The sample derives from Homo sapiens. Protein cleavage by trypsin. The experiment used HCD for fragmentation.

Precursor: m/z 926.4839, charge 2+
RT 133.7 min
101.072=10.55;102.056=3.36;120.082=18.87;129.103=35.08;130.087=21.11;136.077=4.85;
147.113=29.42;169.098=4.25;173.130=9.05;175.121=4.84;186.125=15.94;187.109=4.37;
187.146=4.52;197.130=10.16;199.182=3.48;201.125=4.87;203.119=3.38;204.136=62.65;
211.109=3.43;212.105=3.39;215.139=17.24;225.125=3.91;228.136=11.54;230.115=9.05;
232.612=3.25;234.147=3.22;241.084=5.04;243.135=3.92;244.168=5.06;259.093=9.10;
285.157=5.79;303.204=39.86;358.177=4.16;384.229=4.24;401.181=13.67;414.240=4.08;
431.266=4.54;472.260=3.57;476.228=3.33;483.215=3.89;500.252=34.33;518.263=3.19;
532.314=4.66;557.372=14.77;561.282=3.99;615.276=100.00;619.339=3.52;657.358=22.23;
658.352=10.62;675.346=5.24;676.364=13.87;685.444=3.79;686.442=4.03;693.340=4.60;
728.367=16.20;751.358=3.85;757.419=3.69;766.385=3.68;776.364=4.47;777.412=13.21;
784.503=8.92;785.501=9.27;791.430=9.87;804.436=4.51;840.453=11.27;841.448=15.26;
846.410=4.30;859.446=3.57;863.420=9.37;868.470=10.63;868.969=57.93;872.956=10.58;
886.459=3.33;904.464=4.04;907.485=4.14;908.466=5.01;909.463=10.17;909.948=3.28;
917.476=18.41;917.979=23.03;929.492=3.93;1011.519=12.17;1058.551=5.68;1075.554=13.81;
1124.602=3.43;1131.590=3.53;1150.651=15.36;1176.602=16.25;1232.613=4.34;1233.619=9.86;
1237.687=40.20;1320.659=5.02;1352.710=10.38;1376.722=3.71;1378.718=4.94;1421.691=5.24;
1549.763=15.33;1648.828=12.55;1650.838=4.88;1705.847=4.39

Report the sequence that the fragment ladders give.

The precursor, m/z 926.4839 with charge state 2+, has neutral mass 1850.953 Da.

y-ion ladder, read starting at the C-terminus, from H2O plus a proton (19.018):
y1 147.113: +128.095 = K
y2 204.136: +57.023 = G
y3 303.204: +99.068 = V
y4 431.266: +128.062 = Q
y5 532.314: +101.048 = T
y6 619.339: +87.025 = S
y7 676.364: +57.025 = G
y8 777.412: +101.048 = T
y10 1011.519: +234.107 = a gap that may be A + Y, or F + S, or H + P (this step gives no order)
y11 1124.602: +113.083 = L/I
y12 1237.687: +113.085 = L/I
y13 1352.710: +115.023 = maybe D
What is left from the last y ion to MH+: 499.25 = a gap of unknown composition

b series, read from the N-terminus, starting from a proton (1.007):
b? 401.181: +400.174 = a gap of unknown composition
b? 500.252: +99.071 = V
b? 615.276: +115.024 = maybe D
b? 728.367: +113.091 = L/I
b? 841.448: +113.081 = L/I
b? 1075.554: +234.106 = a gap that may be A + Y, or F + S, or H + P (this step gives no order)
b? 1176.602: +101.048 = T
b? 1233.619: +57.017 = G
b? 1320.659: +87.040 = S
b? 1421.691: +101.032 = T
b? 1549.763: +128.072 = Q
b? 1648.828: +99.065 = V
b? 1705.847: +57.019 = G
MH+ - H2O - last b ion: 128.10 = K

These steps get as far as [gap 400.174]V[gap 115.024]LL[gap 234.106]TGSTQVGK, leaving the gaps open. Leu and Ile weigh the same, so both are written L.

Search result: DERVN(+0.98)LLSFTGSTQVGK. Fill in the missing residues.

DER weighs 400.171, for the gap of 400.174.
N(+0.98) weighs 115.027, for the gap of 115.024.
SF weighs 234.100, for the gap of 234.106.
Peptide mass: 1850.937 Da (calculated).

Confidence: 99%
Peak assignments:
101.07: imm(Q)
102.06: imm(E)
120.08: imm(F)
129.10: y1-H2O
130.09: y1-NH3
147.11: y1
173.13: internal-LS-CO
186.13: y2-H2O
187.11: y2-NH3
201.13: internal-LS
204.14: y2
212.11: internal-TQ-H2O
228.14: internal-QV
230.12: internal-TQ
285.16: internal-QVG
303.20: y3
401.18: b3
414.24: y4-NH3
431.27: y4
483.22: b4-NH3
500.25: b4
532.31: y5
615.28: b5
619.34: y6
658.35: y7-H2O
676.36: y7
728.37: b6
766.39: b14-H2O++
777.41: y8
804.44: y15++
841.45: b7
868.97: y16++
917.48: prec-H2O++
917.98: prec-NH3++
1011.52: y10
1075.55: b9
1124.60: y11
1176.60: b10
1233.62: b11
1237.69: y12
1320.66: b12
1352.71: y13
1421.69: b13
1549.76: b14
1648.83: b15
1705.85: b16